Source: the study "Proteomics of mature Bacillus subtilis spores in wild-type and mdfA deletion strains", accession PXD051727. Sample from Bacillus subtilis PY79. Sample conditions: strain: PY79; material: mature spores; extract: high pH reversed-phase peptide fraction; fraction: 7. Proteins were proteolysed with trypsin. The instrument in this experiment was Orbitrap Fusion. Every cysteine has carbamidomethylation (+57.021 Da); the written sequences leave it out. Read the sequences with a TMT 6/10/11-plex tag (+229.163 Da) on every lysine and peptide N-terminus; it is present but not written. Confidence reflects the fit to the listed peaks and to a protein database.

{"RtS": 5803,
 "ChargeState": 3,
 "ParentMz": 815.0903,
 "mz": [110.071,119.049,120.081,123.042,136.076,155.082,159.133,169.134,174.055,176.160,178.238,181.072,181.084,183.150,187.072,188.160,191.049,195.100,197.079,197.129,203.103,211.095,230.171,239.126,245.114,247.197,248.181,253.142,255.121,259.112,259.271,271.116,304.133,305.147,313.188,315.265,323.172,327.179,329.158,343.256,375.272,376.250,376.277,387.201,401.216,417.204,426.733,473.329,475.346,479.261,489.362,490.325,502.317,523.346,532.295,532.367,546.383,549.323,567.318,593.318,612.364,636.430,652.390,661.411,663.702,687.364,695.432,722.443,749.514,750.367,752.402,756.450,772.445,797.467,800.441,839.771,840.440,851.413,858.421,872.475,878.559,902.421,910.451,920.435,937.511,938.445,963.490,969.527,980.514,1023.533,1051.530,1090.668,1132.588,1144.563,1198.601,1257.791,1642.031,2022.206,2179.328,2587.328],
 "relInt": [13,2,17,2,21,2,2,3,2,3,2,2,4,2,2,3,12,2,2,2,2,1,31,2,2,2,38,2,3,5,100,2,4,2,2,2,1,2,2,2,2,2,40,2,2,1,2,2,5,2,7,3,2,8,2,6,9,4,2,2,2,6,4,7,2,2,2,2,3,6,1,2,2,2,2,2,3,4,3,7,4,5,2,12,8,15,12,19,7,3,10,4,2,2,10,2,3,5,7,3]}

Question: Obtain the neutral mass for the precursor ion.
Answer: Applying (m/z − 1.00728) × 3 yields 2442.249 Da.

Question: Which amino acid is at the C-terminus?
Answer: K, that is, lysine.

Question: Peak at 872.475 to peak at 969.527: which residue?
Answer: The gap is 97.052, which matches proline (P), residue mass 97.053.

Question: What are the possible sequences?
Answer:
- ASSGW(+31.99)TSIFIYPGYEFK (very likely, 90%)

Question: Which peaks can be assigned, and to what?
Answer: {"120.081": "F immonium", "136.076": "Y immonium", "230.171": "tag ion", "376.277": "y1", "523.346": "y2", "532.295": "b4", "652.390": "y3", "750.367": "b5", "851.413": "b6", "872.475": "y5", "910.451": "a7", "920.435": "b7-H2O", "938.445": "b7", "969.527": "y6", "1023.533": "a8", "1051.530": "b8", "1132.588": "y7", "1198.601": "b9"}

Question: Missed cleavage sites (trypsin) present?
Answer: None present.

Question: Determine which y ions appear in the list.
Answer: y1, y2, y3, y5, y6 and y7.